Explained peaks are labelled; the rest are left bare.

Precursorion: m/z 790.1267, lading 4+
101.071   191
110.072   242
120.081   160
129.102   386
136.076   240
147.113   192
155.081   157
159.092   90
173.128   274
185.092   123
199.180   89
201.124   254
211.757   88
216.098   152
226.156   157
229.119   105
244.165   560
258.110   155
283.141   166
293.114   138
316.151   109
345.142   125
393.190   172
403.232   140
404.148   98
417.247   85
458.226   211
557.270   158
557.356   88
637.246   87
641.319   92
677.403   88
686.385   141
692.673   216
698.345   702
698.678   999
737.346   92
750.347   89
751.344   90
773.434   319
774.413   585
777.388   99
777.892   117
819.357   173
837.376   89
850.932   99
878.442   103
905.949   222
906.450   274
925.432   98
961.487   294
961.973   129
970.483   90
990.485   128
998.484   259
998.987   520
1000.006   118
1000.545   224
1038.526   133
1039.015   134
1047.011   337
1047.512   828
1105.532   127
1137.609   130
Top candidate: no confident match

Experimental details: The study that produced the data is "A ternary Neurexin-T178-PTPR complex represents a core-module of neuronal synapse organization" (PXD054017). The study's record names Mus musculus and Rattus norvegicus. Brain or neuron membrane fractions solubilized in CL-91, affinity-purified, run briefly on SDS-PAGE, lanes cut in two sections, in-gel trypsin digest; nanoLC C18, acetic acid/acetonitrile gradient, Orbitrap Elite (CID top10) or Q Exactive HF-X (HCD top25), positive mode. Digested with trypsin.